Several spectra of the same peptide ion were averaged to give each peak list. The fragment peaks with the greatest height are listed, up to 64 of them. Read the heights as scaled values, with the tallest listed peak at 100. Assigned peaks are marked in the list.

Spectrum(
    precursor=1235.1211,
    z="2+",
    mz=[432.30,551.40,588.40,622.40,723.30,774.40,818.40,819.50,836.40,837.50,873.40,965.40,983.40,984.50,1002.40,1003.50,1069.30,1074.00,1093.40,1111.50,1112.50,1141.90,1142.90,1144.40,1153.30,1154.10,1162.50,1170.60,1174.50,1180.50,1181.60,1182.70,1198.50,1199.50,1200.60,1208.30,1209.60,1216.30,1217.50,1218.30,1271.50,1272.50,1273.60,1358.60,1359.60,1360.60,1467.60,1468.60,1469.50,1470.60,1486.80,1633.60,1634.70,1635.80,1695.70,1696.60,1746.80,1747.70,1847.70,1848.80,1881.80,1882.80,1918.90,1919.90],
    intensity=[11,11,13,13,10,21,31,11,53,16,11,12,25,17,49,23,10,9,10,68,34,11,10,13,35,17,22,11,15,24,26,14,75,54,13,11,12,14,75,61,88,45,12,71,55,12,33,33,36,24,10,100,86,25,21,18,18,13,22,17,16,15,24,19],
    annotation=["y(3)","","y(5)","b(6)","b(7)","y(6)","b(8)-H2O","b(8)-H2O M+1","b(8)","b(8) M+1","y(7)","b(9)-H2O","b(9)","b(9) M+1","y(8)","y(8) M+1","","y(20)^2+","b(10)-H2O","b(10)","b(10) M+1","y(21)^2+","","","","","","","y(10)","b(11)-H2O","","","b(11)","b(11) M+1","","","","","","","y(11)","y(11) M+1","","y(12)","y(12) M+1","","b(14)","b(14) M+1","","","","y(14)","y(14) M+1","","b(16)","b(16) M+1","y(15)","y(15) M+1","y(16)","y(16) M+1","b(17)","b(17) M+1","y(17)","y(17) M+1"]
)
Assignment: WHGGIATIFQSPGDEVWGVVWK [secure]
Modifications: none
Formula: C118H165N29O30
Order not fixed by the main ion series: G3-I5, G13-D14, G18-V19, V20-K22

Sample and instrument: Source organism: Rattus norvegicus. Spectra were acquired by CID fragmentation. Fragment tolerance: 0.5 m/z.